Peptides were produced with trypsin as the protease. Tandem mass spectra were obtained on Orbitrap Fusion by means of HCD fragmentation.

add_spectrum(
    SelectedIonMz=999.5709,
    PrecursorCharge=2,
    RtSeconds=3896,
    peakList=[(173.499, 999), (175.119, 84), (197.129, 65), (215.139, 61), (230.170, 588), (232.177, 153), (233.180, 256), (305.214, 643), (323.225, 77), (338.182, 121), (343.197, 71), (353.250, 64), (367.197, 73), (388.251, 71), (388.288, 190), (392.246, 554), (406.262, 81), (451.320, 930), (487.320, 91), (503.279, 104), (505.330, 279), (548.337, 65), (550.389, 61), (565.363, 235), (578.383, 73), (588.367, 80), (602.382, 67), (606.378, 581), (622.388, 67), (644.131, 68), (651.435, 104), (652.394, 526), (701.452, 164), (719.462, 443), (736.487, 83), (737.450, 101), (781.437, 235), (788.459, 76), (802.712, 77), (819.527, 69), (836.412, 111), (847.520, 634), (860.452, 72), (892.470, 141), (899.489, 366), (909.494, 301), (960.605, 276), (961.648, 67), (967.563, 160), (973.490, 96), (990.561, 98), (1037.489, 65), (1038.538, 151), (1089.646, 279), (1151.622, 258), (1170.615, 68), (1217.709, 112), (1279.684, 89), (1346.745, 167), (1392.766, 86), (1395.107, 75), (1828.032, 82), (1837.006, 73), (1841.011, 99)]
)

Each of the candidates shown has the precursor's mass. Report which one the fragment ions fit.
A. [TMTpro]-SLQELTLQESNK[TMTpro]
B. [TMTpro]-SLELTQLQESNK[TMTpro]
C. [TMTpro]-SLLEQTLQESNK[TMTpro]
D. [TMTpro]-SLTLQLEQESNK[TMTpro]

D
b and y ions that find a matching peak: 10 for A, 10 for B, 10 for C and 18 for D.

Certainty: 0.99
What each peak is: [(451.320, "y1"), (305.214, "whole tag"), (847.520, "b5"), (606.378, "b3"), (392.246, "b1"), (652.394, "y3"), (719.462, "b4"), (909.494, "y5"), (1089.646, "b7"), (505.330, "b2"), (960.605, "b6"), (1151.622, "y7"), (565.363, "y2"), (781.437, "y4"), (1346.745, "b9"), (701.452, "b4-H2O"), (1038.538, "y6"), (892.470, "y5-NH3"), (1217.709, "b8"), (990.561, "parent-H2O++"), (487.320, "b2-H2O"), (1279.684, "y8"), (1392.766, "y9"), (588.367, "b3-H2O"), (578.383, "a3"), (343.197, "internal TLQ"), (819.527, "a5"), (197.129, "internal LT-H2O"), (548.337, "y2-NH3"), (215.139, "internal LT")]